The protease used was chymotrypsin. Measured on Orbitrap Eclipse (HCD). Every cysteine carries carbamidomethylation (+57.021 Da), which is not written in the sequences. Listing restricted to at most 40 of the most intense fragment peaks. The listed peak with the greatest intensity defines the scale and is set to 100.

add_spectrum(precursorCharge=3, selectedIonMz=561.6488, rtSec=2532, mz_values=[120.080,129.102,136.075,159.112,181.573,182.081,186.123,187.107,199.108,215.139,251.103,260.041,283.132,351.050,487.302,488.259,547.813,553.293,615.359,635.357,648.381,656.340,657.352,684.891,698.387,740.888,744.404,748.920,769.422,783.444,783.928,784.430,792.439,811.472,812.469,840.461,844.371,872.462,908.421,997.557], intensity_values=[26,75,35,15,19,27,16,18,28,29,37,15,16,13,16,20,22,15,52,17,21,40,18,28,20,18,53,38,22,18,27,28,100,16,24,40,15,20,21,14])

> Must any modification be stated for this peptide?
No modifications to list.

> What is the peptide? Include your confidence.
VSQVRQLQEGAAQLR - 99%

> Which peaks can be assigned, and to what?
y4 487.302; y6 615.359; y7 744.404; y8 872.462; y11^2+ 635.357; y12^2+ 684.891; y13^2+ 748.920; y14^2+ 792.439; b2 187.107; b6 698.387; b7 811.472; y14-NH3^2+ 783.928; a2 159.112; y14-NH3^2+ M+1 784.430

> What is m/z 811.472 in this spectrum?
m/z 811.472 is due to b7, that is, the first 7 residues (VSQVRQL), charge 1+.

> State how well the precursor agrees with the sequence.
With a calculated m/z of 561.6481, the error comes to +1.3 ppm.

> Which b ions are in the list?
b2, b6 and b7.